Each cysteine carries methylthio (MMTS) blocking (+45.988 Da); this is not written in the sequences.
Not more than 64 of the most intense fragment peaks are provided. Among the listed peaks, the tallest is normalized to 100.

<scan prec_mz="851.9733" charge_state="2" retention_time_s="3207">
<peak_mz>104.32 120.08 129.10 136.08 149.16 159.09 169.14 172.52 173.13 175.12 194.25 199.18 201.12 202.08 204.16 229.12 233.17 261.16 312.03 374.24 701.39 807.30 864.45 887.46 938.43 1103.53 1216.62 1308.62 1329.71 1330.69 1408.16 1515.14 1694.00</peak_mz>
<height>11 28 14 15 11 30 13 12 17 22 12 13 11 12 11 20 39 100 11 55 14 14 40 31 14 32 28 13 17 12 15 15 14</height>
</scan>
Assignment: FLILITDGEAQDIVR (very high, 99%)
Monoisotopic mass: 1701.9301 Da | Backbone bonds with an ion: 7 of 14 | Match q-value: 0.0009 | Taxon: Mus musculus | Measured neutral mass: 1701.932 Da | Order taken from the database: F1-L2, T6-D7, G8-E9, A10-V14
Labelled peaks:
Imm-F	120.08
y1	175.12
internal DI-CO	201.12
internal DI	229.12
a2	233.17
b2	261.16
b3	374.24
y6	701.39
y8	887.46
y10	1103.53
y11	1216.62
y12	1329.71

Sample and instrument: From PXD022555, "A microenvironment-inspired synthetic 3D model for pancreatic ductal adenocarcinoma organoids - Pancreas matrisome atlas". Sample organism: Mus musculus. ECM proteins solubilised in urea/SDS, reduced (TCEP), alkylated (MMTS), deglycosylated (PNGaseF), S-Trap trypsin digestion, C18 desalting; nano-LC C18 70 min gradient, Q Exactive HF-X data-dependent MS2, label-free quantification, repeated injections. The digest was prepared with trypsin. The instrument in this experiment was Q Exactive HF-X.